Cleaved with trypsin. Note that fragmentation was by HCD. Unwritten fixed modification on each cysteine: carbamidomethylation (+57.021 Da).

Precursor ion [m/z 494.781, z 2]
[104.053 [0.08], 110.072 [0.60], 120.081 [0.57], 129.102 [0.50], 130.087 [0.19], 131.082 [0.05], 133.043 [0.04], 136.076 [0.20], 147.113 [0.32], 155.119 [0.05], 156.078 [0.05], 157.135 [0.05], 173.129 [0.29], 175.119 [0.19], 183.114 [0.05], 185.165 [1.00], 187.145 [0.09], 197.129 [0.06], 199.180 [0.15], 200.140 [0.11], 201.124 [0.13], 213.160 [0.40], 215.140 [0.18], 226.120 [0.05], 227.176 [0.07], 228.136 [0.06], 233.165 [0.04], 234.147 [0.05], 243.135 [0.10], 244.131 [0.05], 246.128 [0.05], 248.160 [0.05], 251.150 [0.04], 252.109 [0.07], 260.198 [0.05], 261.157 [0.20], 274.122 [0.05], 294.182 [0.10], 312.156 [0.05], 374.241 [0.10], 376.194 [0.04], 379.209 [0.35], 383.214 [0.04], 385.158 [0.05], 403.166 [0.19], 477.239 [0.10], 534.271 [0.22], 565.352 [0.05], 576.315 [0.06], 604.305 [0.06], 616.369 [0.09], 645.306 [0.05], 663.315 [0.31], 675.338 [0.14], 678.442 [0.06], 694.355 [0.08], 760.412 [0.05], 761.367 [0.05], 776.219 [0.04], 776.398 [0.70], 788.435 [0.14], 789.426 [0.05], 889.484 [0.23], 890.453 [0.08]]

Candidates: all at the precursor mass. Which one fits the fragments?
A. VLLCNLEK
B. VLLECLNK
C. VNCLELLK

Selected: B, VLLECLNK. Matched b and y ions: 5 for A, 8 for B and 3 for C.

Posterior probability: 99%
Fragment matches:
- 147.113: y1
- 261.157: y2
- 374.241: y3
- 534.271: y4
- 663.315: y5
- 776.398: y6
- 889.484: y7
- 213.160: b2
- 129.102: y1-H2O
- 130.087: y1-NH3
- 244.131: y2-NH3
- 645.306: y5-H2O
- 185.165: a2
- 385.158: internal LEC-H2O
- 403.166: internal LEC
- 133.043: imm(C(cam))